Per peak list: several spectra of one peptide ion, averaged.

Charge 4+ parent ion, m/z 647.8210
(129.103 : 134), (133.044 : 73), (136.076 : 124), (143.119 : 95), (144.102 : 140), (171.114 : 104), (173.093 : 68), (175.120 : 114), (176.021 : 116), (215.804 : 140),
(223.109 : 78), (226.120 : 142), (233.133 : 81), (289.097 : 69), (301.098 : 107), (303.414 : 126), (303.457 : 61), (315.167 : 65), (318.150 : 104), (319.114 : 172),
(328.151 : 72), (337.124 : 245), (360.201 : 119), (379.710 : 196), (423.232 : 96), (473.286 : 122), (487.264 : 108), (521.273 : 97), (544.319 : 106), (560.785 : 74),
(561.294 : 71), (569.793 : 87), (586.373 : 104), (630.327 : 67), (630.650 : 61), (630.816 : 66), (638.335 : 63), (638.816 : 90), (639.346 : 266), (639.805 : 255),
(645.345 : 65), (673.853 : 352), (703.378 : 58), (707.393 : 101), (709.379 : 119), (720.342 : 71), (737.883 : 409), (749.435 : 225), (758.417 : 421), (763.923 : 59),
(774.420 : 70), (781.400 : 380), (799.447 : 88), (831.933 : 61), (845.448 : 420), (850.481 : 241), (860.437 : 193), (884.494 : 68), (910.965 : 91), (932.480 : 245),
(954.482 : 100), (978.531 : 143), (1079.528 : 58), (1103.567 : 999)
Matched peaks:
mz,ion
175.12,y1 +R
544.32,y9^2+
645.35,y11^2+ +SD
673.85,y12^2+ +G
709.38,y13^2+ +A
737.88,y14^2+ +G
781.40,y15^2+ +S
521.27,y15^3+
831.93,y16^2+ +T
860.44,y17^2+ +G
910.97,y18^2+ +T
954.48,y19^2+ +S
1079.53,y21^2+ +SY
171.11,b2 +VA
318.15,b3 +M(ox)
143.12,a2
136.08,Imm-Y
Plausible peptides:
1) VAM(ox)LSYSTGTSGAGSDVEKVREATR	99%
PTMs: oxidation on M3
Molecular formula: C106H178N32O41S
Matched intensity: 27%
Bonds covered: 14 of 24
Source protein: Phosphate acetyltransferase (pta, P0A9M8)
Position in protein: 586-610
Protein's organism: Escherichia coli
Residues the ladder does not order: V1-A2, S5-Y6, S15-D16, V17-T24

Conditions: The sample derives from Escherichia coli. Precursor fragmentation: HCD.